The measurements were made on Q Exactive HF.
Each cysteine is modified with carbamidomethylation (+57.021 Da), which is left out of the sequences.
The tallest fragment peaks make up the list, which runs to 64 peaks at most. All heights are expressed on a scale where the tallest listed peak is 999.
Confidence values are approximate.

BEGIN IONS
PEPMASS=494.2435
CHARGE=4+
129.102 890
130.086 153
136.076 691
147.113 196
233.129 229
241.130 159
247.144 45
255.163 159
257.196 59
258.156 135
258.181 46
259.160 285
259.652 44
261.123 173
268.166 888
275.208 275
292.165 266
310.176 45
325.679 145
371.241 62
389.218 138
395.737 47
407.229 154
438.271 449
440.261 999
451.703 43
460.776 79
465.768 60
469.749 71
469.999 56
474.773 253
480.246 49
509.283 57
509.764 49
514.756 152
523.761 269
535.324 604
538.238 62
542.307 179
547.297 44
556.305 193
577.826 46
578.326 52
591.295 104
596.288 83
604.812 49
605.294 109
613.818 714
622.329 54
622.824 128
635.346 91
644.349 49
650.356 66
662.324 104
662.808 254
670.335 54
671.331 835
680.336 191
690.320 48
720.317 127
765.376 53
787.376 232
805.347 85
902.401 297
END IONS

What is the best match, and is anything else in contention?
TRLS[+79.9663]PPRASYDDPYKK (confidence 99%)

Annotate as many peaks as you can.
mz,ion
129.102,y(1)-H2O
130.086,y(1)-NH3
136.076,imm Y
147.113,y(1)
233.129,int PY-CO
241.130,b(2)-NH3
257.196,y(2)-H2O
258.156,b(2)
258.181,y(2)-NH3
259.652,y(4)-NH3++
261.123,int PY
268.166,y(4)++
275.208,y(2)
292.165,int YK
325.679,y(5)++
371.241,b(3)
389.218,int PYK
395.737,b(7)-H3PO4++
438.271,y(3)
440.261,b(4)-H3PO4
469.749,prec-H3PO4++++
469.999,prec-H3PO4++++ 13C
474.773,b(9)-H3PO4++
480.246,b(8)++
509.283,int PPRAS
514.756,b(9)-H2O++
523.761,b(9)++
535.324,y(4)
538.238,b(4)
556.305,b(10)-H3PO4++
596.288,b(10)-H2O++
605.294,b(10)++
613.818,b(11)-H3PO4++
650.356,y(5)
662.808,b(11)++
670.335,y(11)++
671.331,b(12)-H3PO4++
690.320,int PRASYD
720.317,b(12)++
765.376,y(6)